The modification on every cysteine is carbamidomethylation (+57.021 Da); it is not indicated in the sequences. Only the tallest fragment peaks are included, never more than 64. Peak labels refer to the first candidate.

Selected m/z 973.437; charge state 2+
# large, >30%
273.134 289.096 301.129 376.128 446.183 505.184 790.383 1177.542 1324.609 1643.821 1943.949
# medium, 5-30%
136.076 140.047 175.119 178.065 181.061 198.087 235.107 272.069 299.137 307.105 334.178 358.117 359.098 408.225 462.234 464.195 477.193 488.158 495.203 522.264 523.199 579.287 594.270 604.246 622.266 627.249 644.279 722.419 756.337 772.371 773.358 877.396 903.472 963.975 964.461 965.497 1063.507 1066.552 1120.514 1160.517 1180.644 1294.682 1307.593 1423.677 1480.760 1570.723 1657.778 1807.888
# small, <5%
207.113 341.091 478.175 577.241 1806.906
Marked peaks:
790.383 y7
1324.609 y12
1177.542 y11
289.096 b2
505.184 b4-H2O
376.128 b3
358.117 b3-H2O
1423.677 y13
773.358 y7-NH3
1120.514 y10
1657.778 y15
903.472 y8
579.287 y5
523.199 b4
622.266 b5
272.069 b2-NH3
594.270 a5
1307.593 y12-NH3
334.178 internal SFV
235.107 internal SF
1160.517 y11-NH3
495.203 a4
462.234 internal QSFV
644.279 internal PNGNNF
408.225 y3
522.264 y4
359.098 b3-NH3
1063.507 y9
207.113 internal SF-CO
Assignment: CQSFVFGGCLPNGNNFK
Est. probability: 99%
Formula: C85H124N24O25S2 | Theoretical neutral mass: 1944.8611 Da | Explained intensity: 57% | Protein match: BPTI/Kunitz inhibitor domain-containing protein (NEMVEDRAFT_v1g114134, A7SDB9) | Organism: Nematostella vectensis | Stretches of unproven order: C1-Q2, P11-N12, N15-K17

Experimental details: The material is from Nematostella vectensis. Digestion was done with trypsin. These spectra were measured on Q Exactive. Fragments with a clear isotope pattern were recalculated as singly charged ions.